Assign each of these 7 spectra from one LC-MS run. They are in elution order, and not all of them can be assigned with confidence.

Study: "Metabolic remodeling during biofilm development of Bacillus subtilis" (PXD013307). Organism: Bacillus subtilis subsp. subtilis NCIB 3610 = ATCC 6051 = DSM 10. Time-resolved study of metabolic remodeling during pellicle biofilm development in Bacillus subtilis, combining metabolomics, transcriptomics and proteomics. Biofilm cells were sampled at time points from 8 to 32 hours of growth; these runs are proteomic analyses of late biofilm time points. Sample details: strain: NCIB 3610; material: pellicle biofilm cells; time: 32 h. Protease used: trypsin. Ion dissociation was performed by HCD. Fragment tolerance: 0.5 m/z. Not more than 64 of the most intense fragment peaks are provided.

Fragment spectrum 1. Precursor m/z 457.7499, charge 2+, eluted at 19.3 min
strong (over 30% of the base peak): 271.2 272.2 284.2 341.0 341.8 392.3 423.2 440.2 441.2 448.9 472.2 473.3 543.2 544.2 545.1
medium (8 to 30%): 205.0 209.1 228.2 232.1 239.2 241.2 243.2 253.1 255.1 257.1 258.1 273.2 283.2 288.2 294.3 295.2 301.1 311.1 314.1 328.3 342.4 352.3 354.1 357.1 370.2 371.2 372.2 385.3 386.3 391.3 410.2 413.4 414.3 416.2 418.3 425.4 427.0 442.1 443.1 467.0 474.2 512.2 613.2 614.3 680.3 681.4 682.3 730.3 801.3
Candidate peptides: unassigned

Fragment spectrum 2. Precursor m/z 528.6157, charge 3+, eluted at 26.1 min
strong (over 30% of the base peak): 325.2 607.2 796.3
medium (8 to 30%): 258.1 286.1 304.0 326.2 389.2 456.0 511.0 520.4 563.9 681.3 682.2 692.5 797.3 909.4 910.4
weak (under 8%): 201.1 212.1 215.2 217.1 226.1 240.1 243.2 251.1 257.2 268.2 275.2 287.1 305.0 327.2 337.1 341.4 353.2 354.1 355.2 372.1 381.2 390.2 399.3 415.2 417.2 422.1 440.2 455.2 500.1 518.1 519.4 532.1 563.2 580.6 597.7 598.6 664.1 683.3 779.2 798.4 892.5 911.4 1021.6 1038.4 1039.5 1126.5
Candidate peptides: not identified

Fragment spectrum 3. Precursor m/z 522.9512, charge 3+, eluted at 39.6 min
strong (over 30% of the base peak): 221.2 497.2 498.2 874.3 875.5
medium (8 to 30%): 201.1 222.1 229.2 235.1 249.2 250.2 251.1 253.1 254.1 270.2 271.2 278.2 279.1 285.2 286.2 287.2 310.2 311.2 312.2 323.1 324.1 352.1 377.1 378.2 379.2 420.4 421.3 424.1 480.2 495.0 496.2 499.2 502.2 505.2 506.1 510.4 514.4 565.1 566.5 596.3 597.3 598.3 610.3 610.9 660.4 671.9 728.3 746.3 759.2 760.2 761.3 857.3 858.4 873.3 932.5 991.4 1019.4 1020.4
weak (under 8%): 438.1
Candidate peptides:
1. TFVSISSVEDLNKK (probable, 90%)
Modified residues: none; Calculated mass: 1565.8301 Da
Fragment matches:
a2 221.2
b2 249.2
y4 502.2
y9++ 510.4
y11++ 610.3
y6 746.3
y8 932.5
y9 1019.4

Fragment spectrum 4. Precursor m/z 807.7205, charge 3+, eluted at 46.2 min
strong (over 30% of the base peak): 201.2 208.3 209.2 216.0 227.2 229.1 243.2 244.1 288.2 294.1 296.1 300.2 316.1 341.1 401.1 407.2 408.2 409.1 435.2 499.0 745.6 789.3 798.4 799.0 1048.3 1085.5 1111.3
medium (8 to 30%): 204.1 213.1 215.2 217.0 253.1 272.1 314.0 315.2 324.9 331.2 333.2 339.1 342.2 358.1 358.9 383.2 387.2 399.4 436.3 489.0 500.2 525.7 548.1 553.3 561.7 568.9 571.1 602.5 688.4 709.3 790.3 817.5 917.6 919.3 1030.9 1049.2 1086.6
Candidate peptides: unassigned

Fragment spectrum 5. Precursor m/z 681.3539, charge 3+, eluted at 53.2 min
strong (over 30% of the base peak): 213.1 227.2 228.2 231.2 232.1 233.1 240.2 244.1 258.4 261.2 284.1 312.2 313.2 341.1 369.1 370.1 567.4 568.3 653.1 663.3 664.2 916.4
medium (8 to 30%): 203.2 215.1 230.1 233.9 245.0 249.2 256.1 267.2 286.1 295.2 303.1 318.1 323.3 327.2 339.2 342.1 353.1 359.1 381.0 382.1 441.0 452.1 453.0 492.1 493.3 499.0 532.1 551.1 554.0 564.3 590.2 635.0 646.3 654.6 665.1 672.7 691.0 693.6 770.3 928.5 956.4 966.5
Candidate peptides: unknown

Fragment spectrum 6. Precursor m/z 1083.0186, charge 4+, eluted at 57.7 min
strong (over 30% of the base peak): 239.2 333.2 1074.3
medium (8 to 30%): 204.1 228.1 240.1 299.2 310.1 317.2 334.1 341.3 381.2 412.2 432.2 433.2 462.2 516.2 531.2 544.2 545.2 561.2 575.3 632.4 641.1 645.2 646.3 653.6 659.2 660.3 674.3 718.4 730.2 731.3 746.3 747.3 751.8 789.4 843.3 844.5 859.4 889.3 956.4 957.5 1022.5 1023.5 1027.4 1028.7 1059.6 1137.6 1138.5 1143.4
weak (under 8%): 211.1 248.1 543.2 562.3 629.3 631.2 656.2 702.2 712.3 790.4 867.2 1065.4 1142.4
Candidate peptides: none found

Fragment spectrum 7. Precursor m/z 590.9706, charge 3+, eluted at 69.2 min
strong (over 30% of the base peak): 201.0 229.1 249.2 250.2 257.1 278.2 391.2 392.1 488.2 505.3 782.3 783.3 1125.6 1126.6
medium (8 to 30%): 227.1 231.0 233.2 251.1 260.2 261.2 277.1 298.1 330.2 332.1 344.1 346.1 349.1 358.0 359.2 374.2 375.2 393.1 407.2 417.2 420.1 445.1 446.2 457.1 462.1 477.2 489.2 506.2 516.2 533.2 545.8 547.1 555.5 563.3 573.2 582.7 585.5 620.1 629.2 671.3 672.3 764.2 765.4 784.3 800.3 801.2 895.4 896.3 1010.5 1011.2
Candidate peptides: no peptide assigned